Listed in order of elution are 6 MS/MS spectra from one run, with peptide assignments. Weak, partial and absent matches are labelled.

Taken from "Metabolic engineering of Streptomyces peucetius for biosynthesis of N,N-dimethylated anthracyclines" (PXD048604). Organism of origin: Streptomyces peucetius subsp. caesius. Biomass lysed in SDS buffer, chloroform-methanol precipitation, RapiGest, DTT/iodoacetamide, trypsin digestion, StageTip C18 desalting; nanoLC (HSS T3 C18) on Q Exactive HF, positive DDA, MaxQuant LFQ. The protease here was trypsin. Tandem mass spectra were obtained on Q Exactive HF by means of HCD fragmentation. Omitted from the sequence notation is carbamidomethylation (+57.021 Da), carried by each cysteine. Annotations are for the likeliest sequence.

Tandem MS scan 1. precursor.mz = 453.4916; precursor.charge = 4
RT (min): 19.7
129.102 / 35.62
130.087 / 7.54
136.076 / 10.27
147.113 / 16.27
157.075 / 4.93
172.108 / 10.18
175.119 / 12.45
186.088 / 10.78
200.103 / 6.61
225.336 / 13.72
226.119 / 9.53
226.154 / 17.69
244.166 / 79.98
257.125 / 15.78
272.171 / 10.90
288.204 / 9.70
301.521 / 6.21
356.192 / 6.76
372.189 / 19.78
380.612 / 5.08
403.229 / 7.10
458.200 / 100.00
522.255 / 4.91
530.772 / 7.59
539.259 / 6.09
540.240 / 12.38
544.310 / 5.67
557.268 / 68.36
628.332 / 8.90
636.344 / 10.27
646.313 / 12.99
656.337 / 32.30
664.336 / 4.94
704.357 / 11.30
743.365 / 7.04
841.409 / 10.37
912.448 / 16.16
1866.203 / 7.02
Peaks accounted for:
- y1-H2O, 129.102
- y1-NH3, 130.087
- y1, 147.113
- int GQ, 186.088
- y2-H2O, 226.154
- y2, 244.166
- int QQ, 257.125
- int QVQ, 356.192
- b4, 458.200
- b5-H2O, 539.259
- b5-NH3, 540.240
- y5, 544.310
- b5, 557.268
- b6, 656.337
- b9, 912.448
Hits:
  REGDVVAGQVQQGKDPK, 90%

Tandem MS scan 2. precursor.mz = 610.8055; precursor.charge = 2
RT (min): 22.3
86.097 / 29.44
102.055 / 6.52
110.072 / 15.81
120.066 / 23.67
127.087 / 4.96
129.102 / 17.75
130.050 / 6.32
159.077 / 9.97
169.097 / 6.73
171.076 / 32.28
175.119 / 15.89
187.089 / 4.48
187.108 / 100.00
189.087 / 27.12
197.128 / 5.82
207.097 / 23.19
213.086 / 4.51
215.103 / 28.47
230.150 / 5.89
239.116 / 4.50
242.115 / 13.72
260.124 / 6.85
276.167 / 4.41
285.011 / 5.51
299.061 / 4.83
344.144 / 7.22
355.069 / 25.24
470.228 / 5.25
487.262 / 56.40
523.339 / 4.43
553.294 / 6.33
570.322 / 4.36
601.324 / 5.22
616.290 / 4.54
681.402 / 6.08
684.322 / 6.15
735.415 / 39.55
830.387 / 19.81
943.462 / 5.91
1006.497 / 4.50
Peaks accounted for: nothing assigned
Hits: no peptide assigned

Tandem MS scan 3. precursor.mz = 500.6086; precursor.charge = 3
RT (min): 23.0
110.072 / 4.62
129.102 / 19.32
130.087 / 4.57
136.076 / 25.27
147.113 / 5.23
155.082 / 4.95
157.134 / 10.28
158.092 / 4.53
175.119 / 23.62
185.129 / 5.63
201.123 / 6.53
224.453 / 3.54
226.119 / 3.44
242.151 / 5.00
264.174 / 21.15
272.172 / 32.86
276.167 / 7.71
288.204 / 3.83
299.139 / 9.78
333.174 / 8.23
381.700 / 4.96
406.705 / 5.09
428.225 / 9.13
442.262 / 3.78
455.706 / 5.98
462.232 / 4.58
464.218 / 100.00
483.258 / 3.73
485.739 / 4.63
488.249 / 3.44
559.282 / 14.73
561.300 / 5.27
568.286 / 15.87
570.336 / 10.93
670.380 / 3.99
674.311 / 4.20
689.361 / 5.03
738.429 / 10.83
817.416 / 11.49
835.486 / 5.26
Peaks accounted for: nothing assigned
Hits: no reliable match

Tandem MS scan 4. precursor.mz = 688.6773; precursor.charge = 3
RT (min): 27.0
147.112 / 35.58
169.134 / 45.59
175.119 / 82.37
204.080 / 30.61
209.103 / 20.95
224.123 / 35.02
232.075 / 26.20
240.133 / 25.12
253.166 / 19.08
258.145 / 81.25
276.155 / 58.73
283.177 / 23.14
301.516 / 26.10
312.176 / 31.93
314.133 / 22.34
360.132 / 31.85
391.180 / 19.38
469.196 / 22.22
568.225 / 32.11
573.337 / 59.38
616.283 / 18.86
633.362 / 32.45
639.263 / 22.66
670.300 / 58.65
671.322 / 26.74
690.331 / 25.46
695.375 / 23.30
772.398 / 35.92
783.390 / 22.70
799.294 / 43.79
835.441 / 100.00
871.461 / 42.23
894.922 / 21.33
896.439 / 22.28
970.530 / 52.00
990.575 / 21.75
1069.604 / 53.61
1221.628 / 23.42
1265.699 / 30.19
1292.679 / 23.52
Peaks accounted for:
- y1, 147.112
- a2, 204.080
- int HA, 209.103
- b2, 232.075
- y2-H2O, 258.145
- y2, 276.155
- b3, 360.132
- y3, 391.180
- b5, 568.225
- y6, 616.283
- y12 2+, 633.362
- b6, 639.263
- y7, 772.398
- b7, 799.294
- y8, 871.461
- b17 2+, 894.922
- y9, 970.530
- y10, 1069.604
- y12, 1265.699
Hits:
  CAQHAACPVVVVRPAGDEK, 99%

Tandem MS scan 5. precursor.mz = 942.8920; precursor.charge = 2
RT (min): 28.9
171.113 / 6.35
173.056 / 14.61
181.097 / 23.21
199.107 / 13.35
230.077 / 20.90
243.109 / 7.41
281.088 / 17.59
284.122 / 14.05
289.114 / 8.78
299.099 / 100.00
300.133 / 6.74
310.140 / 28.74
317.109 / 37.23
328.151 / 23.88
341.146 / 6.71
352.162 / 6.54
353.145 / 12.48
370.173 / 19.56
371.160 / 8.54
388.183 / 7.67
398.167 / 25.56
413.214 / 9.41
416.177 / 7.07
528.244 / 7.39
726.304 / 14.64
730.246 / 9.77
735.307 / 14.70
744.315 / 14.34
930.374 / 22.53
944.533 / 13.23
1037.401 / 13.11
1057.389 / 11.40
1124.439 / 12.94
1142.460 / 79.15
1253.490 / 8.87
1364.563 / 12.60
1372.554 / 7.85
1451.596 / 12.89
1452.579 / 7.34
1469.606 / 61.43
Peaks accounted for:
- int LG, 171.113
- b2, 173.056
- int PT-H2O, 181.097
- int PT, 199.107
- b3, 230.077
- y2, 243.109
- a4, 289.114
- b4-H2O, 299.099
- y3, 300.133
- int PTE-H2O, 310.140
- b4, 317.109
- int PTE, 328.151
- a5, 388.183
- b5-H2O, 398.167
- y4, 413.214
- b5, 416.177
- y5, 528.244
- y7-H2O, 726.304
- y14 2+, 735.307
- y7, 744.315
- y9, 930.374
- y11-H2O, 1124.439
- y11, 1142.460
- y12-H2O, 1253.490
- y13, 1372.554
- y14-H2O, 1451.596
- y14, 1469.606
Hits:
  DGGSVPTEPDGESEDLGHS, 99%

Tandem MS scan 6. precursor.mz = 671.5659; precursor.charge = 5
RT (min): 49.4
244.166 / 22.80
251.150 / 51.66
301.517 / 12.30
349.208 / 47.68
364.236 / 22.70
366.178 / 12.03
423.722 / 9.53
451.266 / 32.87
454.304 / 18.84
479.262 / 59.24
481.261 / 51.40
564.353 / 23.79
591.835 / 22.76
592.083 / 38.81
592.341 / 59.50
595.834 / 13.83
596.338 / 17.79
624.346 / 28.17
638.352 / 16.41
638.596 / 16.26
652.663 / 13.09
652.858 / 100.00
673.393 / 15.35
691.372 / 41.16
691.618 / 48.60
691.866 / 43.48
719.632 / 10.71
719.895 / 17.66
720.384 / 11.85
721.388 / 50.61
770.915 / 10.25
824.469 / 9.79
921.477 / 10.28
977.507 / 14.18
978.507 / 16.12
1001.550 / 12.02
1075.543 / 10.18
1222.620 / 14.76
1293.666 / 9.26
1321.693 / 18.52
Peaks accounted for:
- int LH, 251.150
- y6 2+, 349.208
- int LHL, 364.236
- int DLH, 366.178
- a4, 451.266
- b4, 479.262
- y14 3+, 481.261
- a5, 564.353
- b5, 592.341
- y11 2+, 595.834
- y17 3+, 596.338
- y12 2+, 624.346
- b18 3+, 638.352
- y13 2+, 652.858
- y14 2+, 721.388
- y15 2+, 770.915
- y27 3+, 921.477
- y9-NH3, 977.507
- y9-NH3 M+1, 978.507
Hits:
  IDLHLPDADGPRPAVVFVHGGPVPAEARPTPR, 90%